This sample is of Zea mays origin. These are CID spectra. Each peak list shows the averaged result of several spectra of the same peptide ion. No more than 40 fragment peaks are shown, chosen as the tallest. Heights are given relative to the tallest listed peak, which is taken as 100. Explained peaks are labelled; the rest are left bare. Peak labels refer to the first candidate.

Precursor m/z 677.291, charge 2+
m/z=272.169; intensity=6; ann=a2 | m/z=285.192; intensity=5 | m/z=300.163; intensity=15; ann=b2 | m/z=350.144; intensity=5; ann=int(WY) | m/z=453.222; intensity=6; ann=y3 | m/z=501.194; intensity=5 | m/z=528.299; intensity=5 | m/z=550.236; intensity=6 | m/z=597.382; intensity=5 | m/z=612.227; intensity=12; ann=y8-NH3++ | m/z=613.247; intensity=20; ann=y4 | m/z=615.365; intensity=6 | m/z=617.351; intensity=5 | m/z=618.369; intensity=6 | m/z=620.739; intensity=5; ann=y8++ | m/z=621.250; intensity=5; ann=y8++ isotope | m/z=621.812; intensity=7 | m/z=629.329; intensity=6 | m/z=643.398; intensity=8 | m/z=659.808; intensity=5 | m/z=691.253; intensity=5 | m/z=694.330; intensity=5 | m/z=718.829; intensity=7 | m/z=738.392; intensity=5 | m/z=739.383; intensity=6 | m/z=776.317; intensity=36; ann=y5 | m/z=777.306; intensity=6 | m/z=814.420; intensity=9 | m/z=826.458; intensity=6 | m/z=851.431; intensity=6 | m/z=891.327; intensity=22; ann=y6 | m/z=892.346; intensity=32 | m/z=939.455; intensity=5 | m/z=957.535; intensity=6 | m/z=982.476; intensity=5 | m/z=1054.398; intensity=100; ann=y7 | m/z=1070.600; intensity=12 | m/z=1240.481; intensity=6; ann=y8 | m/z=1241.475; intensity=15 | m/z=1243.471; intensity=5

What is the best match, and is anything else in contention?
{"IWYDYC[Carbamidomethyl]FMR": "99%"}